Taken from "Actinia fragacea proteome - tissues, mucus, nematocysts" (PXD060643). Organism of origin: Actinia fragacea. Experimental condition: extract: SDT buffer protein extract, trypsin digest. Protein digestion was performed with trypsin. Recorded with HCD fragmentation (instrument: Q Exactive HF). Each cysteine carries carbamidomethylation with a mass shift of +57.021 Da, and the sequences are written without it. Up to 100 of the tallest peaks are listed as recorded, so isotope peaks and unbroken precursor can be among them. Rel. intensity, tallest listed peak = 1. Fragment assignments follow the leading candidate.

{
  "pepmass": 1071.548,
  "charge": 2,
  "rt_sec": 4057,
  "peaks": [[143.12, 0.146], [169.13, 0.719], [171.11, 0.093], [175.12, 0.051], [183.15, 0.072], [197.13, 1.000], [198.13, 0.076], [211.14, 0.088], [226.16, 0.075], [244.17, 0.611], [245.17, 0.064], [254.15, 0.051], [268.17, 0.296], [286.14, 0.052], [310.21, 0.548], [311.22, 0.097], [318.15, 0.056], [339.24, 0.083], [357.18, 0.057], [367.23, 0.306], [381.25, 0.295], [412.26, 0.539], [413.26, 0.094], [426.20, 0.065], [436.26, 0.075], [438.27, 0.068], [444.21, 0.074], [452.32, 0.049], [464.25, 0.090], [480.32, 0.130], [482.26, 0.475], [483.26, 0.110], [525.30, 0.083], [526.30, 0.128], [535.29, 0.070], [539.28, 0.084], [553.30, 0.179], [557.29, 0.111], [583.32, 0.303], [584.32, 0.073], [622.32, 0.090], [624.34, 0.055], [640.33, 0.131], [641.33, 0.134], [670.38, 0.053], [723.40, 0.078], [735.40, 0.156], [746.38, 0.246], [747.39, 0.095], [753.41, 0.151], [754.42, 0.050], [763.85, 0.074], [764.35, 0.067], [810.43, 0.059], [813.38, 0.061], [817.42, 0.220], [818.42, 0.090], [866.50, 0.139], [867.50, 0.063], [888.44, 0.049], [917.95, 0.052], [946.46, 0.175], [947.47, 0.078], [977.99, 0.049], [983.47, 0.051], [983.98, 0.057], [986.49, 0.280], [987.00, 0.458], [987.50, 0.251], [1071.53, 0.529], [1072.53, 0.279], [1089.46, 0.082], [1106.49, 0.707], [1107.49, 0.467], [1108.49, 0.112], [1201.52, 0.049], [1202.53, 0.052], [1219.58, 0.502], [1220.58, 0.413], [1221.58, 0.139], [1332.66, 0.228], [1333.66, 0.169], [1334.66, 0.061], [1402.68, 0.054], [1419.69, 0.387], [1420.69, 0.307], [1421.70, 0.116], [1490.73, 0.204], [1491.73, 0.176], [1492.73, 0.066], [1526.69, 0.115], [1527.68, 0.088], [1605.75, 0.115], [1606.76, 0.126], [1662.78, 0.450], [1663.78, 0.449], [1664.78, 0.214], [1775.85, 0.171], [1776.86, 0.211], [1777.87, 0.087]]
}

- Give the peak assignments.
  m/z 244.17: y2 +PK
m/z 412.26: y4 +PA
m/z 526.30: y5 +N
m/z 583.32: y6 +G
m/z 746.38: y7 +Y
m/z 817.42: y8 +A
m/z 946.46: y9 +E
m/z 1106.49: y10 +C
m/z 1219.58: y11 +L
m/z 1332.66: y12 +L
m/z 1419.69: y13 +S
m/z 1490.73: y14 +A
m/z 1605.75: y15 +D
m/z 1662.78: y16 +G
m/z 1775.85: y17 +L
m/z 888.44: y17 2+
m/z 986.49: y19 2+ +PV
m/z 171.11: b2 +AV
m/z 268.17: b3 +P
m/z 367.23: b4 +V
m/z 480.32: b5 +L
m/z 723.40: b8 +GDA
m/z 810.43: b9 +S
m/z 226.16: y2-H2O
m/z 1089.46: y10-NH3
m/z 1402.68: y13-NH3
m/z 143.12: a2
m/z 339.24: a4
m/z 452.32: a5
m/z 169.13: int(VP-CO)
m/z 197.13: int(VP)
m/z 286.14: int(LGD)
m/z 310.21: int(PVL)
m/z 357.18: int(LGDA)
m/z 482.26: int(PVLGD)
m/z 553.30: int(PVLGDA)
m/z 198.13: int(VP) isotope
m/z 245.17: y2 isotope
m/z 311.22: int(PVL) isotope
m/z 413.26: y4 isotope
m/z 483.26: int(PVLGD) isotope
m/z 584.32: y6 isotope
m/z 747.39: y7 isotope
m/z 818.42: y8 isotope
m/z 947.47: y9 isotope
m/z 987.00: y19 2+ isotope
m/z 987.50: y19 2+ 2nd isotope
m/z 1107.49: y10 isotope
m/z 1108.49: y10 2nd isotope
m/z 1220.58: y11 isotope
m/z 1221.58: y11 2nd isotope
m/z 1333.66: y12 isotope
m/z 1334.66: y12 2nd isotope
m/z 1420.69: y13 isotope
m/z 1421.70: y13 2nd isotope
m/z 1491.73: y14 isotope
m/z 1492.73: y14 2nd isotope
m/z 1606.76: y15 isotope
m/z 1663.78: y16 isotope
m/z 1664.78: y16 2nd isotope
m/z 1776.86: y17 isotope
m/z 1777.87: y17 2nd isotope

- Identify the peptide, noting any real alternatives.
  AVPVLGDASLLCEAYGNPAPK
Probability: 99%
Further peaks fit a co-eluting peptide: YATICQQNGIVPIVEPEVLCDGDHSLER (3+, m/z 1071.51): y1 175.12, y5 641.33, y7 813.38, y10 1201.52, y13 1526.69